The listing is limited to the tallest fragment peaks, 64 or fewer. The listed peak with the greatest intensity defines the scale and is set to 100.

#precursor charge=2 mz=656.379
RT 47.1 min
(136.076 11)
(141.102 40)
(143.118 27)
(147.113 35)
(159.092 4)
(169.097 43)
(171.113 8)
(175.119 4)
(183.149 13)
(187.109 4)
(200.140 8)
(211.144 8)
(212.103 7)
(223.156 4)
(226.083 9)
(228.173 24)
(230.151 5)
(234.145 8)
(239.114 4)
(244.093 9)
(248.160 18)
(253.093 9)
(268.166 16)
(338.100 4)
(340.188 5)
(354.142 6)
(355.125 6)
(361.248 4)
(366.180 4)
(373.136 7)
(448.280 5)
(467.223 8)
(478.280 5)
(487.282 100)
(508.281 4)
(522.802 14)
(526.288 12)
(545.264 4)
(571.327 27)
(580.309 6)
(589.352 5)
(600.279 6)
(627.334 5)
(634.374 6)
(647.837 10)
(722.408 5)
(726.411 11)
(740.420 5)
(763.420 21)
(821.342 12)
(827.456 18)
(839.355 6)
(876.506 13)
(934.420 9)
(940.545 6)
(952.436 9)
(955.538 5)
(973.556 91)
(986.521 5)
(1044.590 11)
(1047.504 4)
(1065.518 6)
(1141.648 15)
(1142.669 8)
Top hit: GLPAPIEK[Carboxymethyl]TISK 75%; other 25%
Peak annotations:
  141.102 PA-CO internal
  143.118 a(2)
  147.113 y(1)
  169.097 PA internal
  171.113 b(2)
  183.149 LP-CO internal
  211.144 LP internal
  234.145 y(2)
  268.166 b(3)
  340.188 PIE internal
  448.280 y(4)
  478.280 y(8)-H2O^2
  487.282 y(8)^2
  522.802 y(9)^2
  526.288 PIEK[Carboxymethyl] internal
  571.327 y(10)^2
  627.334 PIEK[Carboxymethyl]T internal
  634.374 y(5)
  740.420 PIEK[Carboxymethyl]TI internal
  763.420 y(6)
  876.506 y(7)
  955.538 y(8)-H2O
  973.556 y(8)
  1044.590 y(9)
  1141.648 y(10)

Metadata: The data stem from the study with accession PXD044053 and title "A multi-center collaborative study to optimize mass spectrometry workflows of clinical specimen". The sample is from Homo sapiens. Round-robin benchmarking of clinical proteomics workflows: six laboratories analysed the same pooled human plasma and cerebrospinal fluid samples with their own best-practice sample preparation and LC-MS setups, in two rounds before and after sharing protocols. Workflows were compared for identifications, data completeness, retention time and quantitative precision, and inter-laboratory reproducibility. The digesting enzyme was trypsin. Peptides were fragmented with HCD.